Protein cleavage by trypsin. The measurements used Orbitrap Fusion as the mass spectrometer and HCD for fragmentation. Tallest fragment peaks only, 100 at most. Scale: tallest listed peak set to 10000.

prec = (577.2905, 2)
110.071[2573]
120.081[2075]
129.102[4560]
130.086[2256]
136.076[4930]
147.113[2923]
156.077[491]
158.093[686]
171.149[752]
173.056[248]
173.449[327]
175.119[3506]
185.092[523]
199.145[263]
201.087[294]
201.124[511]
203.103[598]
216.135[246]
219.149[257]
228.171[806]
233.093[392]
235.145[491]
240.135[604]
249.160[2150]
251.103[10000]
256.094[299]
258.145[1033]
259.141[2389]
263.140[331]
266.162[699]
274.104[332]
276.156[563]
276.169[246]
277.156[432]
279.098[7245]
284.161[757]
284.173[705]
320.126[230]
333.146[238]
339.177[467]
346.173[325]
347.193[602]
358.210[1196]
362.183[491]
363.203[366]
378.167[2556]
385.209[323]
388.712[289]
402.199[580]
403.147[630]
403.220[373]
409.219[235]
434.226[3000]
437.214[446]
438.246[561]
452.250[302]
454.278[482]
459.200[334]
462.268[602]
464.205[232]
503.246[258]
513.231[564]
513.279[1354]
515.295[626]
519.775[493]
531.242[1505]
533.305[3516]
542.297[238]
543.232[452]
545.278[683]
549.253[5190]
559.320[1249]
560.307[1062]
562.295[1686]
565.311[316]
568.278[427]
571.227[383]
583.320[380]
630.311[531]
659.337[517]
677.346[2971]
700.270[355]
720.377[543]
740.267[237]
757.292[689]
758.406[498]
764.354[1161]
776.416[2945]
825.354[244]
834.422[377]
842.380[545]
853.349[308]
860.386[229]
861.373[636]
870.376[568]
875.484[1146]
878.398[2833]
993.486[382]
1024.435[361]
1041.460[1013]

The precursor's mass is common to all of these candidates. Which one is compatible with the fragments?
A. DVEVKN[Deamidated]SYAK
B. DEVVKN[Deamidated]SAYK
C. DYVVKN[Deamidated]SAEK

C fits best.

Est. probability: 99%
Fragment ions:
y(1): 147.113
y(2): 276.156
y(3): 347.193
y(4): 434.226
y(5): 549.253
y(6): 677.346
y(6)^2+: 339.177
y(7): 776.416
y(7)^2+: 388.712
y(8): 875.484
y(8)^2+: 438.246
y(9)^2+: 519.775
b(2): 279.098
b(3): 378.167
y(1)-18: 129.102
y(1)-17: 130.086
y(2)-18: 258.145
y(5)-18: 531.242
y(6)-18: 659.337
y(7)-18: 758.406
a(2): 251.103
int(VV-28): 171.149
int(VV): 199.145
int(AE): 201.087
int(VK): 228.171
int(YV-28): 235.145
int(N[Deamidated]SA-18): 256.094
int(YV): 263.140
int(N[Deamidated]SA): 274.104
int(KN[Deamidated]SA): 402.199
int(N[Deamidated]SAE): 403.147
immonium Y: 136.076